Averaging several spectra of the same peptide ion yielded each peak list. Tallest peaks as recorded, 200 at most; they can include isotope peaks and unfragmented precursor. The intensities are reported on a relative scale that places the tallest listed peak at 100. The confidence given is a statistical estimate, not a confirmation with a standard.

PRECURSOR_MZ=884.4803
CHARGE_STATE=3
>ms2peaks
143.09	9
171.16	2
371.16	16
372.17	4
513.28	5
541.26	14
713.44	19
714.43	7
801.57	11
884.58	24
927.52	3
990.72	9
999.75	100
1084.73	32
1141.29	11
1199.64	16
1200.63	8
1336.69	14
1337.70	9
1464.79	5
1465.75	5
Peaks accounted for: 713.44 (y6); 927.52 (y8); 1199.64 (y12); 1336.69 (y13); 1464.79 (y14); 801.57 (y15++); 999.75 (y19++); 1084.73 (y21++); 1141.29 (y22++); 143.09 (b2); 371.16 (b4); 541.26 (b6); 990.72 (y19-H2O++); 513.28 (a6); 372.17 (b4 M+1); 714.43 (y6 M+1); 1200.63 (y12 M+1); 1337.70 (y13 M+1); 1465.75 (y14 M+1)
Sequence: AALDLGIPDAIHQHGGSATIPQIVTR
Estimated confidence: strong
Elemental formula: C116H191N35O36
Monoisotopic mass: 2650.4191 Da
Intensity explained: 92%
Backbone bonds with an ion: 11 of 25

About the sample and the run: Biological source: Zea mays. How were the ions fragmented? By HCD. Expect fragment mass errors of up to 0.5 m/z.